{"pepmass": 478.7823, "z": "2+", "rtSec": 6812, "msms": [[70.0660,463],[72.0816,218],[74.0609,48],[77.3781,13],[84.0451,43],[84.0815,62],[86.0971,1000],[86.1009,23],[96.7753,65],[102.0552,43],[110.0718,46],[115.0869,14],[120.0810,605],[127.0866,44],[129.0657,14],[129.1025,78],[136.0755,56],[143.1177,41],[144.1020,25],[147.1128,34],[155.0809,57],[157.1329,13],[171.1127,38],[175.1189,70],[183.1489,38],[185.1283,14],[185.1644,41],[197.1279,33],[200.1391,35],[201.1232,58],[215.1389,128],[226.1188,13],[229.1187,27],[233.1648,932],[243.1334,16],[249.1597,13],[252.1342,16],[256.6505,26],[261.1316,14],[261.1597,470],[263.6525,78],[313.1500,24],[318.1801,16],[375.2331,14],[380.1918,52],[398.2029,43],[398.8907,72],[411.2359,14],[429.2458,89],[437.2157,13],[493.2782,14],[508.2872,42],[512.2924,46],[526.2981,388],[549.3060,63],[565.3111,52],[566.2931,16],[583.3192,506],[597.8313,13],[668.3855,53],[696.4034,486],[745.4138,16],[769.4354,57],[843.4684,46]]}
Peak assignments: y1 +K (147.1128) | y5 (429.2458) | y6 +P (526.2981) | y6^2+ (263.6525) | y7 +G (583.3192) | y8 +I (696.4034) | y9 +F (843.4684) | b2 +LF (261.1597) | y1-H2O (129.1025) | y7-NH3 (566.2931) | a2 (233.1648) | internal GP-CO (127.0866) | internal GA (129.0657) | internal IG-CO (143.1177) | internal GP (155.0809) | internal IG (171.1127) | internal PGA (226.1188) | internal GPP (252.1342) | internal FIG (318.1801) | internal PPGAG (380.1918) | imm(P) (70.0660) | imm(K-NH3) (84.0815) | imm(L/I) (86.0971) | imm(F) (120.0810)
Call: LFIGPPGAGK
Confidence: 0.95
Calculated monoisotopic mass: 955.5491 Da
Intensity explained: 77%
Measured neutral mass: 955.550 Da

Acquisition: Experimental condition: organism: Synechococcus; treatment: cyanophage infection. For digestion, trypsin was used. The mass spectrometer used was Q Exactive, with HCD as the fragmentation method.